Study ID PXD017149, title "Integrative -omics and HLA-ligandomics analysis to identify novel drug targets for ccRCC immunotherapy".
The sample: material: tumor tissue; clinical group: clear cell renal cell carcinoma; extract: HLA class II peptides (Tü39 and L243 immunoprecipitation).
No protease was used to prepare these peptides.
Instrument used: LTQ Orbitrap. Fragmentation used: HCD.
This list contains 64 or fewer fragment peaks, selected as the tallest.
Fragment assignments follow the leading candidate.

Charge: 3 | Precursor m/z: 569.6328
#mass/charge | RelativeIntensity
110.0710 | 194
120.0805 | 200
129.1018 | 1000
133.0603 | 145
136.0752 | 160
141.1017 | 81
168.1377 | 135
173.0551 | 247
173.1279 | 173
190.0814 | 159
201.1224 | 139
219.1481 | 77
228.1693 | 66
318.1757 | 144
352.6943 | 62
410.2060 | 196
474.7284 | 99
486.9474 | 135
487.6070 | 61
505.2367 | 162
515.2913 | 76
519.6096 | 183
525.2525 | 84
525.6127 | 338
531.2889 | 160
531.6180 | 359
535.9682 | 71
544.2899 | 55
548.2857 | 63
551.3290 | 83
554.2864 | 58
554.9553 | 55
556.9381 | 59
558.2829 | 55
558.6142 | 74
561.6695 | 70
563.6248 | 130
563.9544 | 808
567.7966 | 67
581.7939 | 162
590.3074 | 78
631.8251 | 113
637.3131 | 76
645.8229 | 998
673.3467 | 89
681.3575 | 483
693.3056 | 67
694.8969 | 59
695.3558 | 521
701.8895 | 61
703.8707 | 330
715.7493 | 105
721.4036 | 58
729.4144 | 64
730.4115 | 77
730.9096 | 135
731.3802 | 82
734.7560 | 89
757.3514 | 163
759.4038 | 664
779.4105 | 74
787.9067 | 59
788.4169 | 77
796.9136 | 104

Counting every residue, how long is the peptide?
14 residues.

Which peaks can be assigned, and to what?
133.06: y1; 190.08: y2; 318.18: y3; 531.29: y13(3+); 548.29: b4; 352.69: b5(2+); 410.21: b6(2+); 474.73: b7(2+); 525.25: b8(2+); 581.79: b9(2+); 645.82: b10(2+); 695.36: b11(2+); 759.40: b12(2+); 173.06: y2-17; 731.38: y12-17(2+); 637.31: b10-17(2+); 201.12: a2; 563.62: precursor-18(3+); 563.95: precursor-17(3+); 228.17: internal VK; 136.08: Imm-Y

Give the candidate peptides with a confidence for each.
DLYRRDETIQVKGN (almost certain, 99%)